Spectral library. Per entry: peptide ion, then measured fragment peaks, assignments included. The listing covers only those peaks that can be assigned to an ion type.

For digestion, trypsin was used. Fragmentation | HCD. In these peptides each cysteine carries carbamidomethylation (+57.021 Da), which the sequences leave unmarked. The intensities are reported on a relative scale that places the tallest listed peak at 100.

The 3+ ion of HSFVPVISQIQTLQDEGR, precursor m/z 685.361
mz=169.133 int=5.74 int. VP-CO, mz=175.119 int=6.10 y1, mz=183.113 int=4.29 int. IS-H2O, mz=197.128 int=8.37 int. VP, mz=201.123 int=5.48 int. IS,
mz=212.103 int=3.49 int. QT-H2O, mz=214.155 int=3.11 int. QI-CO, mz=216.098 int=22.51 int. SQ, mz=225.098 int=9.12 b2, mz=230.113 int=2.75 int. QT,
mz=232.140 int=13.75 y2, mz=235.107 int=3.18 int. SF, mz=242.150 int=8.06 int. QI, mz=284.647 int=14.81 b5²⁺, mz=310.212 int=3.58 int. PVI,
mz=311.171 int=3.84 int. ISQ-H2O, mz=325.187 int=3.26 int. IQT-H2O, mz=329.182 int=7.36 int. ISQ, mz=334.182 int=5.34 b6²⁺, mz=343.197 int=3.54 int. IQT,
mz=361.183 int=22.49 y3, mz=372.166 int=9.45 b3, mz=390.724 int=15.99 b7²⁺, mz=425.234 int=12.90 b8-H2O²⁺, mz=434.240 int=8.16 b8²⁺,
mz=443.240 int=7.03 a4, mz=453.224 int=3.63 b4-H2O, mz=464.728 int=8.53 y8-H2O²⁺, mz=471.235 int=64.89 b4, mz=476.210 int=22.55 y4,
mz=489.263 int=3.39 b9-H2O²⁺, mz=525.303 int=4.44 int. PVISQ, mz=568.287 int=4.50 b5, mz=586.257 int=5.09 y5-H2O, mz=587.242 int=7.37 y5-NH3,
mz=604.268 int=40.38 y5, mz=638.387 int=2.88 int. PVISQI, mz=639.360 int=5.53 a6, mz=649.345 int=6.05 b6-H2O, mz=667.356 int=100.00 b6,
mz=717.352 int=39.89 y6, mz=752.445 int=5.89 a7, mz=762.429 int=3.99 b7-H2O, mz=780.439 int=39.04 b7, mz=800.392 int=2.98 y7-H2O,
mz=818.399 int=83.25 y7, mz=849.462 int=11.78 b8-H2O, mz=867.473 int=9.23 b8, mz=928.447 int=22.89 y8-H2O, mz=929.435 int=33.30 y8-NH3,
mz=946.457 int=93.41 y8, mz=967.535 int=2.74 a9, mz=977.519 int=17.11 b9-H2O, mz=995.529 int=40.16 b9, mz=1041.530 int=6.13 y9-H2O,
mz=1059.541 int=43.73 y9, mz=1108.613 int=12.76 b10, mz=1170.574 int=5.98 y10-NH3, mz=1187.597 int=8.80 y10, mz=1236.668 int=2.85 b11,
mz=1256.619 int=3.36 y11-H2O, mz=1257.611 int=6.23 y11-NH3, mz=1274.630 int=15.97 y11
Posterior probability: 99%

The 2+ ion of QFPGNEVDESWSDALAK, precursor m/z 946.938
mz=155.081 int=2.21 int. PG, mz=159.091 int=4.79 imm(W), mz=200.139 int=2.21 y2-H2O, mz=218.150 int=12.36 y2, mz=244.093 int=2.47 int. NE,
mz=248.139 int=27.81 a2, mz=258.123 int=7.90 b2-H2O, mz=259.108 int=1.79 b2-NH3, mz=269.124 int=12.62 int. PGN, mz=274.103 int=3.04 int. SDA,
mz=276.134 int=11.05 b2, mz=331.234 int=5.57 y3, mz=373.187 int=2.72 b3, mz=398.167 int=21.67 int. PGNE, mz=402.271 int=10.85 y4,
mz=497.235 int=10.23 int. PGNEV, mz=517.298 int=4.69 y5, mz=527.224 int=2.00 b5-NH3, mz=604.330 int=12.62 y6, mz=612.262 int=13.49 int. PGNEVD,
mz=655.286 int=2.30 b6-H2O, mz=656.267 int=12.94 b6-NH3, mz=790.409 int=10.39 y7, mz=800.368 int=6.98 y15-H2O²⁺, mz=800.863 int=10.08 y15-NH3²⁺,
mz=809.372 int=100.00 y15²⁺, mz=869.377 int=2.37 b8-H2O, mz=877.440 int=21.31 y8, mz=882.908 int=6.13 y16²⁺, mz=937.930 int=31.93 precursor-H2O²⁺,
mz=988.472 int=2.56 y9-H2O, mz=1006.483 int=21.59 y9, mz=1085.457 int=2.66 b10-H2O, mz=1103.490 int=2.16 y10-H2O, mz=1121.510 int=45.36 y10,
mz=1220.578 int=27.25 y11, mz=1331.610 int=2.76 y12-H2O, mz=1349.620 int=13.39 y12, mz=1463.662 int=4.64 y13, mz=1473.589 int=2.50 b13-H2O,
mz=1520.684 int=9.90 y14, mz=1544.625 int=3.77 b14-H2O, mz=1599.735 int=2.55 y15-H2O, mz=1600.728 int=3.13 y15-H2O iso1, mz=1617.735 int=50.05 y15
Posterior probability: 99%

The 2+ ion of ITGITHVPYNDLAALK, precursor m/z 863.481
mz=147.112 int=5.75 y1, mz=187.144 int=1.44 a2, mz=197.128 int=1.13 b2-H2O, mz=209.139 int=2.01 int. HV-CO, mz=215.139 int=3.55 b2,
mz=237.134 int=3.89 int. HV, mz=239.113 int=5.41 int. TH, mz=242.186 int=1.37 y2-H2O, mz=254.149 int=6.60 b3-H2O, mz=260.196 int=7.79 y2,
mz=272.160 int=5.65 b3, mz=331.234 int=6.60 y3, mz=338.182 int=7.53 int. THV, mz=352.197 int=1.19 int. ITH, mz=357.249 int=6.23 a4,
mz=373.208 int=1.77 int. TGIT, mz=375.166 int=1.34 int. PYN, mz=385.244 int=1.53 b4, mz=402.271 int=5.45 y4, mz=409.219 int=1.90 int. GITH,
mz=451.265 int=1.87 int. ITHV, mz=468.281 int=2.37 b5-H2O, mz=486.292 int=2.14 b5, mz=490.192 int=5.35 int. PYND, mz=515.354 int=7.49 y5,
mz=595.355 int=8.64 a6, mz=597.302 int=1.57 b11-H2O²⁺, mz=603.277 int=3.43 int. PYNDL, mz=605.340 int=6.74 b6-H2O, mz=606.306 int=9.14 b11²⁺,
mz=620.836 int=1.90 y11²⁺, mz=621.339 int=1.95 y11²⁺ iso1, mz=623.350 int=20.18 b6, mz=630.380 int=1.87 y6, mz=662.848 int=2.29 b12²⁺,
mz=671.361 int=3.89 y12²⁺, mz=674.313 int=2.90 int. PYNDLA, mz=694.423 int=10.99 a7, mz=698.366 int=2.72 b13²⁺, mz=704.408 int=5.21 b7-H2O,
mz=722.418 int=42.24 b7, mz=744.425 int=1.73 y7, mz=756.414 int=4.64 y14²⁺, mz=806.938 int=4.57 y15²⁺, mz=854.474 int=3.80 precursor-H2O²⁺,
mz=907.487 int=1.39 y8, mz=986.528 int=1.51 y9-H2O, mz=987.514 int=1.37 y9-NH3, mz=1004.539 int=100.00 y9, mz=1103.608 int=23.13 y10,
mz=1211.603 int=7.68 b11, mz=1240.665 int=12.12 y11, mz=1324.688 int=2.35 b12, mz=1341.714 int=12.07 y12, mz=1395.723 int=4.50 b13,
mz=1466.759 int=8.09 b14, mz=1511.821 int=2.32 y14, mz=1579.844 int=2.89 b15
Posterior probability: 99%

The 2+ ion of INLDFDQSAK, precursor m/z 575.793
mz=120.081 int=31.47 imm(F), mz=129.102 int=20.39 y1-H2O, mz=147.113 int=22.84 y1, mz=200.139 int=26.00 a2, mz=201.123 int=12.30 y2-NH3,
mz=211.108 int=17.72 b2-NH3, mz=218.150 int=25.73 y2, mz=228.134 int=75.78 b2, mz=305.182 int=11.29 y3, mz=343.162 int=8.56 int. NLD,
mz=433.240 int=17.60 y4, mz=548.267 int=18.69 y5, mz=695.335 int=56.59 y6, mz=810.362 int=84.28 y7, mz=923.446 int=100.00 y8,
mz=1020.462 int=19.59 y9-NH3, mz=1037.488 int=56.40 y9
Posterior probability: 99%

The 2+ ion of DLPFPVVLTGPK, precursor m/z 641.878
mz=120.081 int=2.81 imm(F), mz=129.102 int=3.17 y1-H2O, mz=169.133 int=2.62 int. PV-CO, mz=197.128 int=3.14 int. PV, mz=201.123 int=20.19 a2,
mz=217.133 int=37.13 int. PF-CO, mz=229.118 int=5.86 b2, mz=245.128 int=19.52 int. PF, mz=296.197 int=2.12 int. PVV, mz=301.187 int=2.93 y3,
mz=326.171 int=4.89 b3, mz=402.234 int=3.31 y4, mz=405.758 int=26.71 y8²⁺, mz=409.280 int=1.07 int. PVVL, mz=479.292 int=4.65 y9²⁺,
mz=515.319 int=4.27 y5, mz=527.818 int=5.37 y10²⁺, mz=567.349 int=1.24 int. PVVLTG, mz=614.387 int=8.11 y6, mz=713.455 int=5.01 y7,
mz=792.495 int=1.29 y8-H2O, mz=810.507 int=100.00 y8, mz=957.575 int=10.11 y9, mz=1054.628 int=21.23 y10
Posterior probability: 90%

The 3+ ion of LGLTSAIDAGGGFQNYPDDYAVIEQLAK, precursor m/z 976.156
mz=218.150 int=7.31 y2, mz=242.113 int=7.42 int. TSA-H2O, mz=243.109 int=4.24 int. QN, mz=254.149 int=3.53 int. GLT-H2O, mz=260.124 int=3.62 int. TSA,
mz=272.160 int=3.67 int. GLT, mz=328.114 int=12.24 int. PDD, mz=331.234 int=4.71 y3, mz=367.234 int=4.92 b4-H2O, mz=371.193 int=4.79 int. IEQ,
mz=385.245 int=6.07 b4, mz=459.292 int=6.12 y4, mz=491.177 int=5.08 int. YPDD, mz=525.303 int=12.04 b6-H2O, mz=543.313 int=12.00 b6,
mz=562.214 int=10.27 int. PDDYA, mz=588.335 int=14.16 y5, mz=638.388 int=3.99 b7-H2O, mz=656.397 int=9.74 b7, mz=661.282 int=10.52 int. PDDYAV,
mz=681.351 int=18.36 y12²⁺, mz=701.419 int=28.69 y6, mz=762.882 int=7.88 y13²⁺, mz=771.424 int=8.07 b8, mz=800.487 int=20.20 y7,
mz=824.451 int=3.49 b9-H2O, mz=842.461 int=6.73 b9, mz=871.523 int=19.62 y8, mz=1013.525 int=8.91 b12, mz=1034.587 int=9.94 y9,
mz=1149.612 int=8.73 y10, mz=1160.596 int=5.79 b13, mz=1264.640 int=8.77 y11, mz=1288.657 int=3.78 b14, mz=1343.681 int=6.67 y12-H2O,
mz=1344.676 int=7.32 y12-NH3, mz=1361.692 int=100.00 y12, mz=1402.695 int=7.27 b15, mz=1524.755 int=8.38 y13, mz=1565.756 int=7.13 b16,
mz=1638.797 int=6.26 y14
Posterior probability: 99%